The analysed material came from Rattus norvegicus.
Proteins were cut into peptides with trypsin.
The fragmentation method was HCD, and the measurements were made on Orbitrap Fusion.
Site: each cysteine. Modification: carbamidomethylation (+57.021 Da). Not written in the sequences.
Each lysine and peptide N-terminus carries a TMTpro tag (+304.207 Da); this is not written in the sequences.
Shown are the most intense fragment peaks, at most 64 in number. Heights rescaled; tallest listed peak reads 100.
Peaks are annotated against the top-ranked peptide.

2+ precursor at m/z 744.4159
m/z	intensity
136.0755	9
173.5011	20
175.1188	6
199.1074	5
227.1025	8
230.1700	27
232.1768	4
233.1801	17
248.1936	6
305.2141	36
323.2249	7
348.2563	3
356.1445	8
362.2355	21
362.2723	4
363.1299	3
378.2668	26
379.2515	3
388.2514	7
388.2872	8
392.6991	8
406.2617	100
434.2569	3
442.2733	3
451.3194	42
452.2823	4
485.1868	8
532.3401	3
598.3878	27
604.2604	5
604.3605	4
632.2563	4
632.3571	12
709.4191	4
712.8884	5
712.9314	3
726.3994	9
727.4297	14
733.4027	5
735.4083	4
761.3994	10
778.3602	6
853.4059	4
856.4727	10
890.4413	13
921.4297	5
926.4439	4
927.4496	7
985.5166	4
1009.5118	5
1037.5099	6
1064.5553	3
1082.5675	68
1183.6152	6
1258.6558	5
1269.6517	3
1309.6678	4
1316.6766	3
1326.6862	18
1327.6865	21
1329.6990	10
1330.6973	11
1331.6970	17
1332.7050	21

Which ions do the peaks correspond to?
m/z 199.1074: int. PE-CO
m/z 227.1025: int. PE
m/z 305.2141: cleaved tag
m/z 356.1445: int. PEE
m/z 378.2668: a1+
m/z 406.2617: b1+
m/z 451.3194: y1+
m/z 485.1868: int. PEEE
m/z 598.3878: y2+
m/z 604.3605: a3+
m/z 632.2563: int. PEEEF
m/z 632.3571: b3+
m/z 709.4191: y3-H2O+
m/z 727.4297: y3+
m/z 733.4027: a4+
m/z 735.4083: parent-H2O++
m/z 761.3994: b4+
m/z 856.4727: y4+
m/z 890.4413: b5+
m/z 985.5166: y5+
m/z 1009.5118: a6+
m/z 1037.5099: b6+
m/z 1064.5553: y6-H2O+
m/z 1082.5675: y6+

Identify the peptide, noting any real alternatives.
TPEEEFK (99%)